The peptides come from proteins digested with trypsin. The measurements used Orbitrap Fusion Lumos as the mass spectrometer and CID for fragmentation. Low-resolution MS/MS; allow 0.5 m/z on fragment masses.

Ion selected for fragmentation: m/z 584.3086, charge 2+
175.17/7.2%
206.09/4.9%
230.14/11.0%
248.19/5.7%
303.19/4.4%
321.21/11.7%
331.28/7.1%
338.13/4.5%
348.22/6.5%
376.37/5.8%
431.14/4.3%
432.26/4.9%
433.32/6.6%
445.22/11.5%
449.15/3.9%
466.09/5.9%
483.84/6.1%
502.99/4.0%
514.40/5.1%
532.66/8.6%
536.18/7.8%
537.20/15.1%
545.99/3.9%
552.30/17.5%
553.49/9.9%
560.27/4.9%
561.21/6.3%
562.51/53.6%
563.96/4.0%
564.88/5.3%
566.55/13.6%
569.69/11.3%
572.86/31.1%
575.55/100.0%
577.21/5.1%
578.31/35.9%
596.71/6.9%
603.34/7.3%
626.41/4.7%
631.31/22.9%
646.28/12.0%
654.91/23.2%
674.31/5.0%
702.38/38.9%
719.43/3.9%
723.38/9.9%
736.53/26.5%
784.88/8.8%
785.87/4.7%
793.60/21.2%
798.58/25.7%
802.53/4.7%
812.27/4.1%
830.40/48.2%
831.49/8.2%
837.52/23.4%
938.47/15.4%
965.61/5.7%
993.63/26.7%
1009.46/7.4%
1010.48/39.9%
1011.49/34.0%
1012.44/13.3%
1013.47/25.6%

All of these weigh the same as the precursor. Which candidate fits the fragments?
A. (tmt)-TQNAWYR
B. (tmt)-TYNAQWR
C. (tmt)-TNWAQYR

C, sequence (tmt)-TNWAQYR. The b and y ion matches total 7 for A, 7 for B and 12 for C.

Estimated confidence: firm, 99%
Peak identities:
- 175.17: y1
- 303.19: a1
- 321.21: y2-NH3
- 331.28: b1
- 338.13: y2
- 445.22: b2
- 449.15: y3-NH3
- 466.09: y3
- 537.20: y4
- 575.55: parent-H2O(2+)
- 603.34: a3
- 631.31: b3
- 702.38: b4
- 723.38: y5
- 830.40: b5
- 831.49: b5 M+1
- 837.52: y6